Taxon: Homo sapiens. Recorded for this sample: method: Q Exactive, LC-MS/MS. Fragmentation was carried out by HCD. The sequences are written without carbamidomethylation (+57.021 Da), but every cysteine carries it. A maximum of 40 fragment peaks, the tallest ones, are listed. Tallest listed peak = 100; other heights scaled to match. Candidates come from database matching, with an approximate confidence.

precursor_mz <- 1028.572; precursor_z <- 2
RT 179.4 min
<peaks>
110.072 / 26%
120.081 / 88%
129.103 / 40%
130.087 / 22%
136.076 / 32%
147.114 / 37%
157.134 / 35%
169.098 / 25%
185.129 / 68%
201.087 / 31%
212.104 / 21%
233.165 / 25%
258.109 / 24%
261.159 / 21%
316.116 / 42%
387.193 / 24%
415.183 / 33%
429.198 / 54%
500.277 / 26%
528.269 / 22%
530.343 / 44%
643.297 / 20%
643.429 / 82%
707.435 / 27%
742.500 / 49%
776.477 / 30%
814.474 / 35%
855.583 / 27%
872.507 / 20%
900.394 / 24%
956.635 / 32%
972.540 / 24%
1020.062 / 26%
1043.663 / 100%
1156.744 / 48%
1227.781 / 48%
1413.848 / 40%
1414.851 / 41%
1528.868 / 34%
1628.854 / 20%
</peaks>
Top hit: IAEDVDGEALSTLVLNRLK (firm)
Mods: none | Molecular formula: C89H154N24O31 | Calculated monoisotopic mass: 2055.1212 Da | Intensity explained: 76% | Backbone bonds with an ion: 13 of 18 | Species: Homo sapiens | Stretches of unproven order: I1-A2, E3-D4, G7-E8, N16-L18
Fragment annotation: 147.114 [y1+]; 530.343 [y4+]; 643.429 [y5+]; 742.500 [y6+]; 855.583 [y7+]; 956.635 [y8+]; 1043.663 [y9+]; 1156.744 [y10+]; 1227.781 [y11+]; 1413.848 [y13+]; 707.435 [y13++]; 1528.868 [y14+]; 814.474 [y15++]; 185.129 [b2+]; 429.198 [b4+]; 528.269 [b5+]; 643.297 [b6+]; 900.394 [b9+]; 129.103 [y1-H2O+]; 130.087 [y1-NH3+]; 157.134 [a2+]; 500.277 [a5+]; 1020.062 [p-NH3++]; 201.087 [internal AE]; 258.109 [internal GEA]; 316.116 [internal AED]; 415.183 [internal AEDV]; 1414.851 [y13+ iso1]